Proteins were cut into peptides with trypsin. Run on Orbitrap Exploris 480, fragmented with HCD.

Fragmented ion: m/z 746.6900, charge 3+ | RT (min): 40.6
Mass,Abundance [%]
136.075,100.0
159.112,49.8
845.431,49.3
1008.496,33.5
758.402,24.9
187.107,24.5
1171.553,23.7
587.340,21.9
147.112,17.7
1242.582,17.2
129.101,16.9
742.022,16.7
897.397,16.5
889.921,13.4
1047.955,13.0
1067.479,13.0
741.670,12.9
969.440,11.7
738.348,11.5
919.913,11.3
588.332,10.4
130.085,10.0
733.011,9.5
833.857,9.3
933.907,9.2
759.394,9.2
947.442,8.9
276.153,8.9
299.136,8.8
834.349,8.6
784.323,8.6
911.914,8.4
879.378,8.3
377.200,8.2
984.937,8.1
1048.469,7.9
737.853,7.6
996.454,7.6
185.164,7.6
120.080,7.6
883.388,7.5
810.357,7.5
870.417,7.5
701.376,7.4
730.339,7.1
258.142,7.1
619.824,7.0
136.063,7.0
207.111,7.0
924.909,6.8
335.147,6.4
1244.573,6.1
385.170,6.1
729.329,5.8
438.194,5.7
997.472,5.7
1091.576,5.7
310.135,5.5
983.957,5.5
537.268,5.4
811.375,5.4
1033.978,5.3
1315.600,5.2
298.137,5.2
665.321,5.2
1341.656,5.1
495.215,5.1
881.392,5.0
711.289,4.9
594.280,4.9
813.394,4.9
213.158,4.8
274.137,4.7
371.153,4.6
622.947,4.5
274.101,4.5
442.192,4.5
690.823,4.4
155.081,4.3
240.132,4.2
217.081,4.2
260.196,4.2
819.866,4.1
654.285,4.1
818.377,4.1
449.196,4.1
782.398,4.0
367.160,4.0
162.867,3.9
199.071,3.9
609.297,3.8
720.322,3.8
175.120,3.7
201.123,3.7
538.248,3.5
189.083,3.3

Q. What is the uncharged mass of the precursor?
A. 2237.048 Da, which is the difference m/z − 1.00728 multiplied by 3.

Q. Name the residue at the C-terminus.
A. Lysine, symbol K.

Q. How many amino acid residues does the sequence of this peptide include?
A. Number of residues: 21.

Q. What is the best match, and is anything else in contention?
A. SVSEGPPDQVAYYSGNPLTEK
Confidence: 99%
Other contenders: nothing close

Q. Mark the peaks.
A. 147.112 [y1], 276.153 [y2], 377.200 [y3], 587.340 [y5], 701.376 [y6], 758.402 [y7], 845.431 [y8], 1008.496 [y9], 1171.553 [y10], 1242.582 [y11], 1341.656 [y12], 889.921 [y16^2], 187.107 [b2], 274.137 [b3], 897.397 [b9], 996.454 [b10], 1067.479 [b11], 129.101 [y1-18], 130.085 [y1-17], 258.142 [y2-18], 385.170 [b4-18], 442.192 [b5-18], 879.378 [b9-18], 159.112 [a2], 155.081 [int GP], 199.071 [int SE-18], 217.081 [int SE], 274.101 [int SEG], 310.135 [int PPD], 367.160 [int GPPD], 371.153 [int SEGP], 438.194 [int PPDQ], 136.075 [Y immonium]

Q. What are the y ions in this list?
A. y1, y2, y3, y5, y6, y7, y8, y9, y10, y11, y12 and y16.

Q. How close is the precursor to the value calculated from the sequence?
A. Using the theoretical m/z of 746.6902, one obtains an error of -0.3 ppm.

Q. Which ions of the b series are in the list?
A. b2, b3, b9, b10 and b11.